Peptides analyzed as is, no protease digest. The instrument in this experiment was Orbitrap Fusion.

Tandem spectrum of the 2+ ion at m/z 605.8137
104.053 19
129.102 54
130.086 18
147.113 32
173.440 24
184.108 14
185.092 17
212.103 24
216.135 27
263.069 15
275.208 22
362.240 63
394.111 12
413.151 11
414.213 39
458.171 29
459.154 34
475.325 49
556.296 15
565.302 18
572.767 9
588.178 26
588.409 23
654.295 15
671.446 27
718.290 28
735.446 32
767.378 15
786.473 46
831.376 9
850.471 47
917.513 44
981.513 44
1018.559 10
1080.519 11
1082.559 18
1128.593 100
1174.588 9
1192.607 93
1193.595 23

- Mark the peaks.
  147.113 (y1 +K); 275.208 (y2 +K); 362.240 (y3 +S); 475.325 (y4 +I); 588.409 (y5 +I); 735.446 (y6 +M[Oxidation]); 850.471 (y7 +D); 981.513 (y8 +M); 1082.559 (y9 +T); 129.102 (y1-18); 130.086 (y1-17); 671.446 (y6-64); 786.473 (y7-64); 917.513 (y8-64); 1018.559 (y9-64); 212.103 (b2-18); 458.171 (b4-18); 459.154 (b4-17); 718.290 (b6-18); 831.376 (b7-18); 216.135 (int(SK)); 263.069 (int(DM[Oxidation])); 394.111 (int(MDM[Oxidation])); 104.053 (M immonium)

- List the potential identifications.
  QTMDM[Oxidation]IISKK (99%)

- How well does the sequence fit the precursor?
  From the calculated m/z, 605.8121, an error of +2.6 ppm follows.

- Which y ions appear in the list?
  y1, y2, y3, y4, y5, y6, y7, y8 and y9.